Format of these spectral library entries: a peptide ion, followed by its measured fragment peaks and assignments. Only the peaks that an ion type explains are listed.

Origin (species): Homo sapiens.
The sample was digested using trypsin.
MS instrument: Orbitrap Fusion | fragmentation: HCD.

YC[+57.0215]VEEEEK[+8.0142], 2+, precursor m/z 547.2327
136.08=1.00 = imm(Y)
137.12=0.11 = y1-H2O
155.13=0.09 = y1
259.09=0.07 = int(EE)
266.16=0.08 = y2-H2O
284.17=0.08 = y2
296.11=0.09 = a2
324.10=0.30 = b2
395.20=0.10 = y3-H2O
413.21=0.07 = y3
487.21=0.06 = int(VEEE)
518.19=0.07 = int(C[+57.0215]VEE)
542.26=0.19 = y4
653.29=0.08 = y5-H2O
671.30=0.36 = y5
770.36=0.70 = y6
930.40=0.40 = y7
Confidence: 0.99